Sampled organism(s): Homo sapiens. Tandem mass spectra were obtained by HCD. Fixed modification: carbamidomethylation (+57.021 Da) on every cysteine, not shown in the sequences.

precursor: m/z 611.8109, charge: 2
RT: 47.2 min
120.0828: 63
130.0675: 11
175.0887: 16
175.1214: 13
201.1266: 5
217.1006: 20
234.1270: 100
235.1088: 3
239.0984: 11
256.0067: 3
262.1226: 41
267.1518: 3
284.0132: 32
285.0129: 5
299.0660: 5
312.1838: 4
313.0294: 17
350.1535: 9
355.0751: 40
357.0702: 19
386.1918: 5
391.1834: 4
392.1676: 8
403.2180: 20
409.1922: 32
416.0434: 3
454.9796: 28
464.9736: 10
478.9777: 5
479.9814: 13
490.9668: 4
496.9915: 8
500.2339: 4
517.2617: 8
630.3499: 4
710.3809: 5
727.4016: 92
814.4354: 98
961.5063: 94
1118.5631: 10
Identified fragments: 175.1214 y1, 403.2180 y3, 517.2617 y4, 630.3499 y5, 727.4016 y6, 814.4354 y7, 961.5063 y8, 262.1226 b2, 409.1922 b3, 386.1918 y3-NH3, 500.2339 y4-NH3, 710.3809 y6-NH3, 391.1834 b3-H2O, 392.1676 b3-NH3, 234.1270 a2, 217.1006 internal FS-H2O, 235.1088 internal FS, 120.0828 imm F
Proposed peptides: {"NFFSPLNPMR": "99%"}
Modifications: none
Calculated mass: 1221.5965 Da
Precursor error: +8.8 ppm
Matched intensity: 70%
Organism: Homo sapiens
Neutral mass: 1221.607 Da
Stretches of unproven order: N1-F2, P8-M9